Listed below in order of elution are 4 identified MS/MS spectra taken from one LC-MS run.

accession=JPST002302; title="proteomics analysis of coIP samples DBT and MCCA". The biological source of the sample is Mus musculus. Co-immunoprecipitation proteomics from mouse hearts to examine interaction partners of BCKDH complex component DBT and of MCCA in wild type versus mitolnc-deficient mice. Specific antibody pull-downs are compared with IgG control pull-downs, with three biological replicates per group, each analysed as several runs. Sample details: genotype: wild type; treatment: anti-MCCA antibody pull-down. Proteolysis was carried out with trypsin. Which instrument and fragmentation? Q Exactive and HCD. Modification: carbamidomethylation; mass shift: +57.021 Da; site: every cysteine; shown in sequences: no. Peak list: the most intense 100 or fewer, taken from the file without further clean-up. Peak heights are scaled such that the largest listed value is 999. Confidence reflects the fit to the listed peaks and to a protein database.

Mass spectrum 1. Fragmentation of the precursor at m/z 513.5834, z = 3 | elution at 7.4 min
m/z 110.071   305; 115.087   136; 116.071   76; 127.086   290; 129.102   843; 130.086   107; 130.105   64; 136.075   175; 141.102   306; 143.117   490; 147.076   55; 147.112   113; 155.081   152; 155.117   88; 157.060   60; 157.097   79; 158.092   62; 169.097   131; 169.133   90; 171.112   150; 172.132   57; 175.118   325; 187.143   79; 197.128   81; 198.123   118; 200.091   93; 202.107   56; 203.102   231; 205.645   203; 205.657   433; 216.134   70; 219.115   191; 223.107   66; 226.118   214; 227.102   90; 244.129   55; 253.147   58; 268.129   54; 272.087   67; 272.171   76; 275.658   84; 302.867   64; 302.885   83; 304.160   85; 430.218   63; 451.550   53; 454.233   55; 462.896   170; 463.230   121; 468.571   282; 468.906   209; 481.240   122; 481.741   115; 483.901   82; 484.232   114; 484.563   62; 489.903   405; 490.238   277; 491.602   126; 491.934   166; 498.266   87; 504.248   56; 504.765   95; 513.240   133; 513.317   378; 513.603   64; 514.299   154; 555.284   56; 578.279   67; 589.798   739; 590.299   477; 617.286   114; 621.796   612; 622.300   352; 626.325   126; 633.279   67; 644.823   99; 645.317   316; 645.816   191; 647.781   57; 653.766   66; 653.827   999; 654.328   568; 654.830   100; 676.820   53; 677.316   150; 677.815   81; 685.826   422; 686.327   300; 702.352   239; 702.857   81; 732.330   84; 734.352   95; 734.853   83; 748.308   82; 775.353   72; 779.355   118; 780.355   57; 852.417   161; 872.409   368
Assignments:
y1+ +P: 116.071
y4+ +PRE: 498.266
y5+ +G: 555.284
y6+ +A: 626.325
y8+ +PE: 852.417
y9++ +R: 504.765
y10++ +M[Oxidation]: 578.279
y11++ +S: 621.796
y12++ +Q: 685.826
y13++ +P: 734.352
y13+++: 489.903
b2+ +AP: 169.097
y2-H2O+: 227.102
y4-NH3+: 481.240
y11-CH4SO++: 589.798
y12-CH4SO++: 653.827
y12-H2O++: 676.820
y12-NH3++: 677.316
y13-CH4SO++: 702.352
a2+: 141.102
y13+++ isotope: 490.238
y11-CH4SO++ isotope: 590.299
y11++ isotope: 622.300
y12-CH4SO++ isotope: 654.328
y12-CH4SO++ 2nd isotope: 654.830
y12-NH3++ isotope: 677.815
y12++ isotope: 686.327
y13-CH4SO++ isotope: 702.857
y13++ isotope: 734.853
Top hit: APQSM[Oxidation]RPEAGPREP (99%)
Formula: C63H103N21O22S
Theoretical neutral mass: 1537.7307 Da
Taxon: Mus musculus
Observed mass: 1537.728 Da

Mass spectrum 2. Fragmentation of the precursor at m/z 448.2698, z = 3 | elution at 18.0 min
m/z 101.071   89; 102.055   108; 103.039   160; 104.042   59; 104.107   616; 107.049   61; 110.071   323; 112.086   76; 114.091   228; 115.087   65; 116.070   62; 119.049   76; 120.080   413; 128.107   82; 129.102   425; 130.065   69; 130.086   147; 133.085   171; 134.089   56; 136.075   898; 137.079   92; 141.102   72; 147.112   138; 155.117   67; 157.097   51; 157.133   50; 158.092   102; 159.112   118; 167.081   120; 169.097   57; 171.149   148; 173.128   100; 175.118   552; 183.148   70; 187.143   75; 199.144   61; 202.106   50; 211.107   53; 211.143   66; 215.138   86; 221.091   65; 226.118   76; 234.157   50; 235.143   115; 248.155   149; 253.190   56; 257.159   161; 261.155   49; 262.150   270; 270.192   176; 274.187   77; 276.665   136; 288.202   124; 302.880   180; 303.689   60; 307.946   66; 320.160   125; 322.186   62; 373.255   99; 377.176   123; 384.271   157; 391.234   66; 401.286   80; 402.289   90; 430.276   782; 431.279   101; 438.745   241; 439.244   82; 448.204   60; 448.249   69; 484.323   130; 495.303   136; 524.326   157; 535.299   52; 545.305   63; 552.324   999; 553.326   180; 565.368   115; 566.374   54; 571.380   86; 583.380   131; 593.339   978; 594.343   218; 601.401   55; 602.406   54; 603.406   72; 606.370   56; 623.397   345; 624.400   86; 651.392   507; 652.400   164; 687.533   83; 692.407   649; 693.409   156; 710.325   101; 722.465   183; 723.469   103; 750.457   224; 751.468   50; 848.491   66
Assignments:
y1+ +R: 175.118
y2+ +V: 274.187
y3+ +V: 373.255
y4+ +G: 430.276
y5+ +Y: 593.339
y6+ +V: 692.407
y8+ +GV: 848.491
b2+ +RL: 270.192
b4+ +PQ: 495.303
b4++: 248.155
b5+ +G: 552.324
b5++: 276.665
b6+ +V: 651.392
b7+ +V: 750.457
y1-NH3+: 158.092
y2-NH3+: 257.159
b5-NH3+: 535.299
a5+: 524.326
a6+: 623.397
a7+: 722.465
internal-GV-CO: 129.102
internal-GV: 157.097
internal-VV-CO: 171.149
internal-LP-CO: 183.148
internal-VV: 199.144
internal-LP: 211.143
internal-YG: 221.091
internal-PQ: 226.118
internal-VYG: 320.160
imm. Q: 101.071
imm. R-NH3: 112.086
imm. Y: 136.075
imm. Y isotope: 137.079
y4+ isotope: 431.279
b5+ isotope: 553.326
y5+ isotope: 594.343
a6+ isotope: 624.400
b6+ isotope: 652.400
y6+ isotope: 693.409
a7+ isotope: 723.469
Top hit: RLPQGVVYGVVR (99%)
Formula: C61H103N19O15
Theoretical neutral mass: 1341.7881 Da
Taxon: Mus musculus
Observed mass: 1341.788 Da

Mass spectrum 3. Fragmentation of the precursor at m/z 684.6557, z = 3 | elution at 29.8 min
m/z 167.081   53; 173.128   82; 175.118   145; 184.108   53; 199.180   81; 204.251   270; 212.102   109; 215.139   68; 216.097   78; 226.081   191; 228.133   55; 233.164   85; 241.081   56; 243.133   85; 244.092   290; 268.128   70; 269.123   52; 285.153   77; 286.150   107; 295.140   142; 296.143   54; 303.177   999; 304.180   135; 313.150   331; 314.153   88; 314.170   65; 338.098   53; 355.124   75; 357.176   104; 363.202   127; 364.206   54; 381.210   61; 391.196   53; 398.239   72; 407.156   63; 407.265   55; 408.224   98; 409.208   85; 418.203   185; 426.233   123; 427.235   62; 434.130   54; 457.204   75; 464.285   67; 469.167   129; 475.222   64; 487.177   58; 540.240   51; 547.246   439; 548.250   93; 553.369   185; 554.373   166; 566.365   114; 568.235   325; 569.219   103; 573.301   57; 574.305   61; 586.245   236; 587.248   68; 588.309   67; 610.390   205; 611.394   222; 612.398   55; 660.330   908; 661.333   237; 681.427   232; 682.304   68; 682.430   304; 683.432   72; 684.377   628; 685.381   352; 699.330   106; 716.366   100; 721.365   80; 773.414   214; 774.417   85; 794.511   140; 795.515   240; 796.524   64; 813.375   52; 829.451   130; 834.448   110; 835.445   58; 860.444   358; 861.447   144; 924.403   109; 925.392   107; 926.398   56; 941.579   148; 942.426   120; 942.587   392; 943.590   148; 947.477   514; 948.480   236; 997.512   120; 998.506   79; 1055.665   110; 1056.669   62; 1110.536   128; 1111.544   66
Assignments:
y1+ +R: 175.118
y2+ +Q: 303.177
y3+ +D: 418.203
y4+ +E: 547.246
y5+ +L: 660.330
y6+ +I: 773.414
y7+ +S: 860.444
y8+ +S: 947.477
y9+ +Y: 1110.536
b2+ +EN: 244.092
b4+ +EN: 487.177
b5+ +V: 586.245
b6+ +I: 699.330
b7+ +N: 813.375
y2-NH3+: 286.150
b2-H2O+: 226.081
b3-H2O+: 355.124
b4-H2O+: 469.167
b5-H2O+: 568.235
b5-NH3+: 569.219
b6-NH3+: 682.304
b8-H2O+: 924.403
b8-NH3+: 925.392
a2+: 216.097
internal-LE-CO: 215.139
internal-IN: 228.133
internal-LE: 243.133
internal-INE: 357.176
internal-NEY: 407.156
internal-NENV: 457.204
y2+ isotope: 304.180
y4+ isotope: 548.250
b5+ isotope: 587.248
y5+ isotope: 661.333
y6+ isotope: 774.417
y7+ isotope: 861.447
b8-NH3+ isotope: 926.398
y8+ isotope: 948.480
y9+ isotope: 1111.544
Top hit: ENENVINEYSSILEDQR (99%)
Formula: C85H134N24O35
Theoretical neutral mass: 2050.9443 Da
Taxon: Mus musculus
Observed mass: 2050.945 Da
Probable co-eluting peptide: ILTATVDNANVLLQIDNAR (3+, m/z 685.38): y4+ 475.222, y5+ 588.309, y6+ 716.366, y7+ 829.451

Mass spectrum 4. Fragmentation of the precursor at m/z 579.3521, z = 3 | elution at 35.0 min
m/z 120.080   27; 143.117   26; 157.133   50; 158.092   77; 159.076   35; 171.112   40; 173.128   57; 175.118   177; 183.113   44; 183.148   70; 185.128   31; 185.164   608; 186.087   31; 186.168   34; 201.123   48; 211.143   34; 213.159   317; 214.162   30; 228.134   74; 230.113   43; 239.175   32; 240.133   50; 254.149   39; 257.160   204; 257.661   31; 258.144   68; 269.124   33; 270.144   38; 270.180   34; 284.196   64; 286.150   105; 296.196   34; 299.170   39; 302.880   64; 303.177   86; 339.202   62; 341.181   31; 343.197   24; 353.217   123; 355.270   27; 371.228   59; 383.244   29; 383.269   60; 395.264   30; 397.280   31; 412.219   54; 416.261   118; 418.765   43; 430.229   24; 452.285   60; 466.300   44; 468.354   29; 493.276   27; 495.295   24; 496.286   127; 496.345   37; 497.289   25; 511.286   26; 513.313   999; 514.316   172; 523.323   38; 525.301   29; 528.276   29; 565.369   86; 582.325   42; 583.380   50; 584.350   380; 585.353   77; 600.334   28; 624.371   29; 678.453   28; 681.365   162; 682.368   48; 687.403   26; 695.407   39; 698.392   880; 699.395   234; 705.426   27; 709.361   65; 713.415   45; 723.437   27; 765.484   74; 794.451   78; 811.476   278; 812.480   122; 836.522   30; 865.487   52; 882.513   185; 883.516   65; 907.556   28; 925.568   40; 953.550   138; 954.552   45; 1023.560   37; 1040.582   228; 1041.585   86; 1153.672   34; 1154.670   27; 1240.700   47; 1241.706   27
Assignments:
y1+ +R: 175.118
y2+ +Q: 303.177
y3+ +I: 416.261
y4+ +P: 513.313
y4++: 257.160
y5+ +A: 584.350
y6+ +N: 698.392
y7+ +L: 811.476
y8+ +A: 882.513
y9+ +A: 953.550
y10+ +S: 1040.582
y11+ +L: 1153.672
y12+ +S: 1240.700
b2+ +LV: 213.159
b4+ +LG: 383.269
b5+ +L: 496.345
b6+ +S: 583.380
b10+: 925.568
y1-NH3+: 158.092
y2-NH3+: 286.150
y4-NH3+: 496.286
y6-NH3+: 681.365
y7-NH3+: 794.451
y8-NH3+: 865.487
y10-NH3+: 1023.560
b6-H2O+: 565.369
b7-H2O+: 678.453
b8-H2O+: 765.484
b9-H2O+: 836.522
b10-H2O+: 907.556
a2+: 185.164
a4+: 355.270
a5+: 468.354
internal-LG-CO: 143.117
internal-AL-CO: 157.133
internal-SA: 159.076
internal-LG: 171.112
internal-LS-CO: 173.128
internal-LS-H2O: 183.113
internal-PI-CO: 183.148
internal-AL: 185.128
internal-NA: 186.087
internal-LS: 201.123
internal-PI: 211.143
internal-LN: 228.134
internal-SAA: 230.113
internal-GLS-H2O: 240.133
internal-GLS: 258.144
internal-VLG: 270.180
internal-LGL: 284.196
internal-ALN: 299.170
internal-PIQ: 339.202
internal-LSAA: 343.197
internal-LGLS: 371.228
a2+ isotope: 186.168
b2+ isotope: 214.162
y4++ isotope: 257.661
y4-NH3+ isotope: 497.289
y4+ isotope: 514.316
y5+ isotope: 585.353
y6-NH3+ isotope: 682.368
y6+ isotope: 699.395
y7+ isotope: 812.480
y8+ isotope: 883.516
y9+ isotope: 954.552
y10+ isotope: 1041.585
y11+ isotope: 1154.670
y12+ isotope: 1241.706
Top hit: LVLGLSLSAALNAPIQR (99%)
Formula: C78H138N22O22
Theoretical neutral mass: 1735.0356 Da
Taxon: Mus musculus
Observed mass: 1735.034 Da